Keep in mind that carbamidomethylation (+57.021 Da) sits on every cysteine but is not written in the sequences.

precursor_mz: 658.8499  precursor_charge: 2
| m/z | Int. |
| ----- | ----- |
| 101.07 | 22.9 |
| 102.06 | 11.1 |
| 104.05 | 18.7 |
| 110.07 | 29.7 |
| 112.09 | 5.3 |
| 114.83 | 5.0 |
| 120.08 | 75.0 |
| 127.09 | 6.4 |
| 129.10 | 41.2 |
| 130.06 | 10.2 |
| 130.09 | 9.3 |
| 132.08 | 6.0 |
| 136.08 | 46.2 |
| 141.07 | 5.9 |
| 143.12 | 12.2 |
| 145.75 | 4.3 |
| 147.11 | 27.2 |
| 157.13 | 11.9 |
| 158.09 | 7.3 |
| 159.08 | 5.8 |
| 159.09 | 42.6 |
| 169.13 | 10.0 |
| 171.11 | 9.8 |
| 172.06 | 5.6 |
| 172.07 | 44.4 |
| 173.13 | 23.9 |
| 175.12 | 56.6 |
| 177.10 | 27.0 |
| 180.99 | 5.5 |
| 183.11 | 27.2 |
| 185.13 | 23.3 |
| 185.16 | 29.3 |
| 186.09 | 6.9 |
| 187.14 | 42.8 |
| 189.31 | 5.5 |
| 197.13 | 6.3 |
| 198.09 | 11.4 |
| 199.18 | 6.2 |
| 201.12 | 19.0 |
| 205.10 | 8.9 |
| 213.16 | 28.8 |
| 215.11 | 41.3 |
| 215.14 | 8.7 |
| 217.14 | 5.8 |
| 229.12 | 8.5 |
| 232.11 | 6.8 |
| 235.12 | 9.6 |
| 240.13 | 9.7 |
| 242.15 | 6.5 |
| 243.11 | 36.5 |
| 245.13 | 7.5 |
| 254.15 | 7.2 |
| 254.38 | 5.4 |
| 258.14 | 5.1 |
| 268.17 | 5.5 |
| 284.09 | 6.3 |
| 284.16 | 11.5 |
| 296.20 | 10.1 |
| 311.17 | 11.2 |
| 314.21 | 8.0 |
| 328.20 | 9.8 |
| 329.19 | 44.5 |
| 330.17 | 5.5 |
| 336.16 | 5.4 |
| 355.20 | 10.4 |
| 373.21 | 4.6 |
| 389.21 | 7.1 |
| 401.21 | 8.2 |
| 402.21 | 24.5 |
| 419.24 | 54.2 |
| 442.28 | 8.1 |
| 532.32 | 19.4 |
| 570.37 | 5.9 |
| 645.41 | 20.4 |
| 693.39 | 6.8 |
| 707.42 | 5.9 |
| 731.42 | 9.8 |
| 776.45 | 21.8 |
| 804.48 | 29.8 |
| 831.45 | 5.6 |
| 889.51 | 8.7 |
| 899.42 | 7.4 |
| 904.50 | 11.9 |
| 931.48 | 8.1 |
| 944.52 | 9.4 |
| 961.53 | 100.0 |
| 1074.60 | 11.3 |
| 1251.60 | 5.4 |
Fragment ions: 175.12 (y1 +R), 419.24 (y3 +PF), 532.32 (y4 +L), 645.41 (y5 +L), 776.45 (y6 +M), 904.50 (y7 +Q), 961.53 (y8 +G), 1074.60 (y9 +I), 172.07 (b3 +GGG), 243.11 (b4 +A), 158.09 (y1-NH3), 402.21 (y3-NH3), 215.11 (a4), 186.09 (internal GGA), 242.15 (internal GAI), 101.07 (immonium Q), 104.05 (immonium M), 112.09 (immonium R-NH3), 120.08 (immonium F)
Top hit: GGGAIGQMLLPFR [probable]
Formula: C59H97N17O15S
Species: Felis catus

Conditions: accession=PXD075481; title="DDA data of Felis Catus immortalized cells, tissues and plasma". Taxon: Felis catus. The sample: material: brain tissue; health: healthy. Proteins were digested with trypsin. Measured on Q Exactive HF (HCD).